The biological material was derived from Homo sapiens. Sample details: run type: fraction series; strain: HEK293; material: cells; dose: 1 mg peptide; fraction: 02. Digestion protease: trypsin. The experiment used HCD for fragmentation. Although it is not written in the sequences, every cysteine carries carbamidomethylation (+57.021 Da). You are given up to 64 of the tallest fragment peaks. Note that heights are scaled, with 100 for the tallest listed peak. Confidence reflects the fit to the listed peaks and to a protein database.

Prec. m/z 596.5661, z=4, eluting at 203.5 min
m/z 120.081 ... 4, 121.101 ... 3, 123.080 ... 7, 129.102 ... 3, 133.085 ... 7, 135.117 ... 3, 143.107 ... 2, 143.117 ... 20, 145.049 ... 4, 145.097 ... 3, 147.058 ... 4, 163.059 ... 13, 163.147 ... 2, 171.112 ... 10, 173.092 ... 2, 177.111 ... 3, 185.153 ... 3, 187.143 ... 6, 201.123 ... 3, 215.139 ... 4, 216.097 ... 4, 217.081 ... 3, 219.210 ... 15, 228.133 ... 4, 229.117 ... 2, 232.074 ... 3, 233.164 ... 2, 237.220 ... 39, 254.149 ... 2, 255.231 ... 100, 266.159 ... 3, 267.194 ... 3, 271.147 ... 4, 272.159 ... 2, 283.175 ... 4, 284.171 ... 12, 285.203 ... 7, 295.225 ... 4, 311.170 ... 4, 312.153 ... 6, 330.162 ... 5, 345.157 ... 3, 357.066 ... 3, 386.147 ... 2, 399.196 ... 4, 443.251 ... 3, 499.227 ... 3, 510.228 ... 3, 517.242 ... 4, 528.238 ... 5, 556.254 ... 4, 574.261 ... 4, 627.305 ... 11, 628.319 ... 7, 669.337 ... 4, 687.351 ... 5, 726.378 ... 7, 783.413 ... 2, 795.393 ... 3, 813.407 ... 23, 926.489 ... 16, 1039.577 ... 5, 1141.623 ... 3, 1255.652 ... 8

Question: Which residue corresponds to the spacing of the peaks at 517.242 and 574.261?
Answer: Here the gap is 57.019, a match for glycine (G) with its residue mass of 57.021.

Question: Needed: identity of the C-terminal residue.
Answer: Lysine (K)

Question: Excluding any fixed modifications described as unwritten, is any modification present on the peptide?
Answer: Yes - carbamylation on the N-terminus.

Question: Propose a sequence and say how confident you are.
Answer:
- (+43.01)-AVTAMGILNTIDTLLSVVEDHK, 99%

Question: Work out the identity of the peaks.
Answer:
| m/z | ion |
|---|---|
| 129.10 | y1-H2O+ |
| 254.15 | int(VTA-H2O) |
| 266.16 | y2-H2O+ |
| 272.16 | int(VTA) |
| 284.17 | y2+ |
| 312.15 | int(TID-H2O) |
| 330.16 | int(TID) |
| 399.20 | y3+ |
| 443.25 | int(IDTL) |
| 499.23 | b5-H2O+ |
| 510.23 | y4-H2O+ |
| 517.24 | b5+ |
| 528.24 | y4+ |
| 556.25 | b6-H2O+ |
| 574.26 | b6+ |
| 627.31 | y5+ |
| 628.32 | y11++ |
| 669.34 | b7-H2O+ |
| 687.35 | b7+ |
| 726.38 | y6+ |
| 783.41 | y14-H2O++ |
| 795.39 | y7-H2O+ |
| 813.41 | y7+ |
| 926.49 | y8+ |
| 1039.58 | y9+ |
| 1255.65 | y11+ |

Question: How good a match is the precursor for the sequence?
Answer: Theory gives m/z 596.5689; the error is then -4.7 ppm.

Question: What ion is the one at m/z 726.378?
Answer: m/z 726.378, ion y6+, the last 6 residues (VVEDHK), charge 1+.

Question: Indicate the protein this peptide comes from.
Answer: Importin-7 (IPO7, O95373), residues 605 to 626.

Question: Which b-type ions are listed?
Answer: b5, b6 and b7.